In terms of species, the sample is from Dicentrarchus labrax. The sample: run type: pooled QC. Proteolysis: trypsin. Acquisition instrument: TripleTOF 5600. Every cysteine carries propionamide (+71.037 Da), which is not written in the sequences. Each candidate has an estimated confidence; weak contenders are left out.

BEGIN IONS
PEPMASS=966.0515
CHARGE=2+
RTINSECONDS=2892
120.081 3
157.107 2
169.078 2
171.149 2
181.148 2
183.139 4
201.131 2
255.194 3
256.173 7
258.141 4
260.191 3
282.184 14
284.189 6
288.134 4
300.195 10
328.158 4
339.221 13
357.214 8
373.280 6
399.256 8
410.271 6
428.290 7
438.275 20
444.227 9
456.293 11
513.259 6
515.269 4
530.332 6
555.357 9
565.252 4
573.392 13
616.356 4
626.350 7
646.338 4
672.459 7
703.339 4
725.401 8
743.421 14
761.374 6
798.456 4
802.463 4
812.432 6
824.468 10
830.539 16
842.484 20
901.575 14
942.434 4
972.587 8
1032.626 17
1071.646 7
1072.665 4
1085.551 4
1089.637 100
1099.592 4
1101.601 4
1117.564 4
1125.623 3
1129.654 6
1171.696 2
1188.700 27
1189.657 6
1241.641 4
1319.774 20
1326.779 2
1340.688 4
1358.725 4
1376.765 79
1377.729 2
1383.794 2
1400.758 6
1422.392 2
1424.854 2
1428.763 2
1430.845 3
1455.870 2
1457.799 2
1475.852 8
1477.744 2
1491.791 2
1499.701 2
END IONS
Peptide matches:
1) VTVVGVGMVGMASAVSILLK, fairly confident
Error: -5.7 ppm
Matched intensity: 62%
Bonds covered: 12 of 19
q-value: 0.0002
Protein match: L-lactate dehydrogenase (ldha, A0A8C4EFY2)
Organism: Dicentrarchus labrax
Neutral mass: 1930.088 Da
Residues whose order the peaks leave open: V1-V3, G7-M8, S13-A14, S16-I17, L18-K20
Peaks accounted for:
282.184,b3-H2O+
300.195,b3+
357.214,internal TVVG
373.280,y3+
399.256,b4+
438.275,b5-H2O+
555.357,b6+
573.392,y5+
672.459,y6+
725.401,b8-H2O+
743.421,b8+
824.468,b9-H2O+
830.539,y8+
842.484,b9+
901.575,y9+
1032.626,y10+
1089.637,y11+
1101.601,b12+
1171.696,y12-NH3+
1188.700,y12+
1241.641,b14-H2O+
1340.688,b15-H2O+
1358.725,b15+
1376.765,y14+
1457.799,y15-H2O+
1475.852,y15+